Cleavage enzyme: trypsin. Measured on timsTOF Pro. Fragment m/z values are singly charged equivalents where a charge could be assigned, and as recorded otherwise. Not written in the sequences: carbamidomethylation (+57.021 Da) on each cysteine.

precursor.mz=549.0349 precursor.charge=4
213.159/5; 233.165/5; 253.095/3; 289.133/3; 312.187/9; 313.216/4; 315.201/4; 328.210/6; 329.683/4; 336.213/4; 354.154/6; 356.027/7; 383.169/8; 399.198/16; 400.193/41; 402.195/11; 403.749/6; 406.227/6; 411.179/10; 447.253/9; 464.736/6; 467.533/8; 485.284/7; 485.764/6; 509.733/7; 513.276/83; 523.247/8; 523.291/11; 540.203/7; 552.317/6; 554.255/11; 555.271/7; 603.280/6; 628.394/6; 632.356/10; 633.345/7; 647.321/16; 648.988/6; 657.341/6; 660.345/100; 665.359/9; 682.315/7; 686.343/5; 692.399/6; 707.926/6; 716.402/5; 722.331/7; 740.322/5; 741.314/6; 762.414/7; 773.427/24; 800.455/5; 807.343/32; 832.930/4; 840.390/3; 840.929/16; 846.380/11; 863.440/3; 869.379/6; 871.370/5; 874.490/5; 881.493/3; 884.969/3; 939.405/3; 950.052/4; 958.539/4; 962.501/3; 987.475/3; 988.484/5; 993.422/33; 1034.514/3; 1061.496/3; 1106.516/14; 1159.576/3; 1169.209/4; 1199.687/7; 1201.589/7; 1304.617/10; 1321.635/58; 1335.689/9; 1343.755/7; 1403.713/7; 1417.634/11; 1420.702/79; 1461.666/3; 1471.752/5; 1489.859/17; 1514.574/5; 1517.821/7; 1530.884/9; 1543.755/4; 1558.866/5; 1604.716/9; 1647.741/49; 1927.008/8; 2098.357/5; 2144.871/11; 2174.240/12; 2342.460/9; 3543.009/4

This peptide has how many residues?
The peptide is 17 residues long.

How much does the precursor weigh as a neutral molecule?
By the relation M = (m/z − 1.00728) × 4, M is 2192.110 Da.

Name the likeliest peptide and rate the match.
1. RQDLFIVSKLWCTFHDK: almost certain

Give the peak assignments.
213.159 → IV internal
253.095 → HD internal
315.201 → VSK internal
383.169 → b3-NH3
399.198 → y3
400.193 → b3
485.284 → a4
513.276 → b4
660.345 → b5
773.427 → b6
807.343 → y6
840.929 → y13++
993.422 → y7
1106.516 → y8
1304.617 → y10-NH3
1321.635 → y10
1420.702 → y11

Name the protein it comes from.
Aldo-keto reductase family 1 member B1 (Akr1b1, P45376), residues 70 to 86.

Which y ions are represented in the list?
y3, y6, y7, y8, y10, y11 and y13.